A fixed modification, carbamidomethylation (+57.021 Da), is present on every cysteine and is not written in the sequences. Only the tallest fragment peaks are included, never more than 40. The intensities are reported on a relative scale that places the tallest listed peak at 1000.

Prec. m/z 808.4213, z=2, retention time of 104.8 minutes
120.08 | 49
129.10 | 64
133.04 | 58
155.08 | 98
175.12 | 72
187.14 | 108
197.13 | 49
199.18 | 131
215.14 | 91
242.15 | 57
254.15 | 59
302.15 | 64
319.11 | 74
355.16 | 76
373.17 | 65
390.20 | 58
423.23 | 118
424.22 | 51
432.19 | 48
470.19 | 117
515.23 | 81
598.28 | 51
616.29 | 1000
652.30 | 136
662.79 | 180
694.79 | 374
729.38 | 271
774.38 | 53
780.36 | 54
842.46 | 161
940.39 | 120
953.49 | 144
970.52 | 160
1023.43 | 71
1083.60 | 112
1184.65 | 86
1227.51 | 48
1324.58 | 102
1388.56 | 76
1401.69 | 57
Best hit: LTGCTIQLLPEQDK
Confidence in the match: confident
Modified residues: only the fixed ones
Elemental formula: C69H118N18O24S
Matched intensity: 64%
Bond coverage: 8 of 13
Ion assignments: 390.20 [y3], 616.29 [y5], 729.38 [y6], 842.46 [y7], 970.52 [y8], 1083.60 [y9], 1184.65 [y10], 1401.69 [y12], 215.14 [b2], 432.19 [b4], 774.38 [b7], 129.10 [y1-H2O], 373.17 [y3-NH3], 598.28 [y5-H2O], 953.49 [y8-NH3], 197.13 [b2-H2O], 254.15 [b3-H2O], 515.23 [b5-H2O], 187.14 [a2], 242.15 [int. IQ], 319.11 [int. TGC], 355.16 [int. PEQ], 470.19 [int. PEQD], 133.04 [imm C(cam)]
Probable co-eluting peptide: IIPGFM[+15.9949]CQGGDFTR [z=2] - 175.12 [y1], 423.23 [y3], 652.30 [y6], 780.36 [y7], 940.39 [y8], 1388.56 [y12]

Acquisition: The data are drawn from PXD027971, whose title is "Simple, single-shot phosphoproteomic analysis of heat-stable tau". Species in the dataset: Macaca mulatta and Rattus norvegicus. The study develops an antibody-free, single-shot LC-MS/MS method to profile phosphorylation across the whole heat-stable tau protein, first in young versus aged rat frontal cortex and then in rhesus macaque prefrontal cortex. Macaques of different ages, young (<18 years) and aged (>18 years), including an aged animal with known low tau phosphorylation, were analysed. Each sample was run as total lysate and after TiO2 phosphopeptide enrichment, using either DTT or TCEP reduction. Digestion enzyme: trypsin. Measurements were performed with Q Exactive as the instrument.